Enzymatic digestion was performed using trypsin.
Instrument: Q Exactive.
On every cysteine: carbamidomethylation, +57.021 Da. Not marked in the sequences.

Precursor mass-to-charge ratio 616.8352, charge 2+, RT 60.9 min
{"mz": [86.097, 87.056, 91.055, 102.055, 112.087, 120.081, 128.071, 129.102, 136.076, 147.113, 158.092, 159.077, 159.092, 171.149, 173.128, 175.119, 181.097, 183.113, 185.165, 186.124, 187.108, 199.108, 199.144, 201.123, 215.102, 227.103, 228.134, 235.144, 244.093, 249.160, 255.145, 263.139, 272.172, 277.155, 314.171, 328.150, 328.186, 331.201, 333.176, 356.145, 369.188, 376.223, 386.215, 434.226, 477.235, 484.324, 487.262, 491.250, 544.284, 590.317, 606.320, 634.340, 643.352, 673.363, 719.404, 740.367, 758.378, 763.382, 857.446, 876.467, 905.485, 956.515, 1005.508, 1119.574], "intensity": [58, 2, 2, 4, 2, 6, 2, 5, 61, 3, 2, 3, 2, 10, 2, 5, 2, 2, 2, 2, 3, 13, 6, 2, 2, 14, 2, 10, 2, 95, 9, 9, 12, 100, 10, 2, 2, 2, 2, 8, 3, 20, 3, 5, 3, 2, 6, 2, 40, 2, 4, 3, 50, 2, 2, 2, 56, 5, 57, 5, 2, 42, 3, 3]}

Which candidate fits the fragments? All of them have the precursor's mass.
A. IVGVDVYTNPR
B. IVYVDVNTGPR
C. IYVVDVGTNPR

The answer is C. How many b and y ions match? 5 for A, 9 for B and 13 for C.

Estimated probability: 0.99
Ions assigned: 86.10: imm. L/I; 87.06: imm. N; 112.09: imm. R-NH3; 136.08: imm. Y; 158.09: y1-NH3; 159.08: internal-GT; 171.15: internal-VV-CO; 175.12: y1; 187.11: internal-VD-CO; 199.14: internal-VV; 215.10: internal-VD; 235.14: internal-YV-CO; 249.16: a2; 255.15: y2-NH3; 263.14: internal-YV; 272.17: y2; 277.16: b2; 314.17: internal-VVD; 369.19: y3-NH3; 376.22: b3; 386.22: y3; 477.24: internal-YVVD; 487.26: y4; 544.28: y5; 590.32: b5; 643.35: y6; 740.37: y7-H2O; 758.38: y7; 857.45: y8; 956.52: y9; 1119.57: y10